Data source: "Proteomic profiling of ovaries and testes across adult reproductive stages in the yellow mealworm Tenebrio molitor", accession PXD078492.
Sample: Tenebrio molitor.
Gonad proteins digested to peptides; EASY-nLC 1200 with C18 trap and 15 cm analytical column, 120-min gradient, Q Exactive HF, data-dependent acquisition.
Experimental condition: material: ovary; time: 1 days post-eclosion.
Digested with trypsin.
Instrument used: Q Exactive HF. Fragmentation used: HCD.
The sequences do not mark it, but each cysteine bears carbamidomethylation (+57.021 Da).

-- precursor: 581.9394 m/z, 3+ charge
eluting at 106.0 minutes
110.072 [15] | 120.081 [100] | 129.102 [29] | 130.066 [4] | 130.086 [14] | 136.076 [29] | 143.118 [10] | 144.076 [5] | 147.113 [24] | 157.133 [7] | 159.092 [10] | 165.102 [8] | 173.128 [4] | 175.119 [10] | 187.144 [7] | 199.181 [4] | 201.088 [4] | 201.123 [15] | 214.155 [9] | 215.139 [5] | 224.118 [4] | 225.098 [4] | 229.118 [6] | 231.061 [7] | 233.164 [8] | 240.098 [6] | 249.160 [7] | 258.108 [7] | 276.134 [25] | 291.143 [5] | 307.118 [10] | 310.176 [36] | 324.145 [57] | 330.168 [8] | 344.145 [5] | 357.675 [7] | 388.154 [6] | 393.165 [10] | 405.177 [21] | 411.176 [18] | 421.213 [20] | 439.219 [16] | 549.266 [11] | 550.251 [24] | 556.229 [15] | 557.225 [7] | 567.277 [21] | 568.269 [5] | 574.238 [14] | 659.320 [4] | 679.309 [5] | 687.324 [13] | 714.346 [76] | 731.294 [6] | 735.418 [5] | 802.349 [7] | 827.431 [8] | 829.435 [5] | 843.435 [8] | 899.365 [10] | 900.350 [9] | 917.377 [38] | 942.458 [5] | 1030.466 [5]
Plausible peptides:
1. WHSYIDDIFQEYK | 99%
Calculated monoisotopic mass: 1742.7940 Da
Precursor mass error: +1.3 ppm
Share of listed intensity explained: 78%
Bond coverage: 11 of 12
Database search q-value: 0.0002
Precursor neutral mass: 1742.796 Da
Order not fixed by the main ion series: W1-H2
Ion assignments: 147.11 y1; 310.18 y2; 439.22 y3; 567.28 y4; 714.35 y5; 357.68 y5^2; 827.43 y6; 942.46 y7; 324.15 b2; 411.18 b3; 574.24 b4; 687.32 b5; 802.35 b6; 917.38 b7; 1030.47 b8; 129.10 y1-H2O; 130.09 y1-NH3; 549.27 y4-H2O; 550.25 y4-NH3; 393.17 b3-H2O; 556.23 b4-H2O; 899.37 b7-H2O; 201.12 ID-CO internal; 225.10 HS internal; 229.12 ID internal; 231.06 DD internal; 240.10 QE-H2O internal; 258.11 QE internal; 276.13 FQ internal; 344.15 IDD internal; 405.18 FQE internal; 110.07 imm(H); 120.08 imm(F); 136.08 imm(Y); 159.09 imm(W)